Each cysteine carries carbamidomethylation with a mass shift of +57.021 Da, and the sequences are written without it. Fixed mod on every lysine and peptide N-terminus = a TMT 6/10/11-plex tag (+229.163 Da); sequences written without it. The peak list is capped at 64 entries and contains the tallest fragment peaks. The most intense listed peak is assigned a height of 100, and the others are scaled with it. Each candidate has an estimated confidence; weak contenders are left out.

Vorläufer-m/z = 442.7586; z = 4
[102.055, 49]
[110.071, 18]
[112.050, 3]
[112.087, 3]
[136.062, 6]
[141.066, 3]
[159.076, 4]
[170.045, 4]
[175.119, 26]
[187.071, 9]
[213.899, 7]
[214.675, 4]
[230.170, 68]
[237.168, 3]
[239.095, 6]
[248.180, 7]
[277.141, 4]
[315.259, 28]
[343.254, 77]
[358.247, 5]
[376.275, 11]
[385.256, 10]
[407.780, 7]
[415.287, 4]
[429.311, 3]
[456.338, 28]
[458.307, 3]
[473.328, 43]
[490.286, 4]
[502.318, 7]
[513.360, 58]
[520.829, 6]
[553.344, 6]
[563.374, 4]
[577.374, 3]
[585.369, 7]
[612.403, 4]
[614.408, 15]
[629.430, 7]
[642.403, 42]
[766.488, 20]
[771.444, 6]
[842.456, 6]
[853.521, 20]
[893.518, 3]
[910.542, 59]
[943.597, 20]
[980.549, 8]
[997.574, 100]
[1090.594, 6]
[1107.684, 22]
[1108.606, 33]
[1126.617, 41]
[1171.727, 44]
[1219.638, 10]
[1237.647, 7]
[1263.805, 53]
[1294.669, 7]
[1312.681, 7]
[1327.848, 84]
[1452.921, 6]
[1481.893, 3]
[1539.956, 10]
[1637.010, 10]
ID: IIGEESGSHRPK
Match confidence: secure, 99%
Not ruled out: none in contention
Mods: only the fixed ones | Calculated monoisotopic mass: 1767.0045 Da | Precursor mass error: +0.5 ppm | Share of listed intensity explained: 66% | Observed mass: 1767.005 Da | Order not shown by the fragments: none
Fragment assignments:
y1+	376.28
y2+	473.33
y2++	237.17
y3+	629.43
y4+	766.49
y5+	853.52
y6+	910.54
y7+	997.57
y8+	1126.62
y10+	1312.68
b1+	343.25
b2+	456.34
b3+	513.36
b4+	642.40
b5+	771.44
y3-NH3+	612.40
y6-NH3+	893.52
y7-NH3+	980.55
y7-H2O++	490.29
y8-H2O+	1108.61
y9-H2O+	1237.65
y10-H2O+	1294.67
a1+	315.26
a4+	614.41
int. GE-CO	159.08
int. GE	187.07
immonium E	102.06
immonium H	110.07
immonium R-NH3	112.09
tag ion	230.17

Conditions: The analysed material came from Homo sapiens. The sample: material: esophageal biopsy; multiplexed: Barrett's esophagus, paired adjacent normal and non-Barrett's control biopsies. The proteins underwent trypsin digestion. Data acquired on Q Exactive HF-X. Charge deconvolution was applied to those fragments whose charge was readable.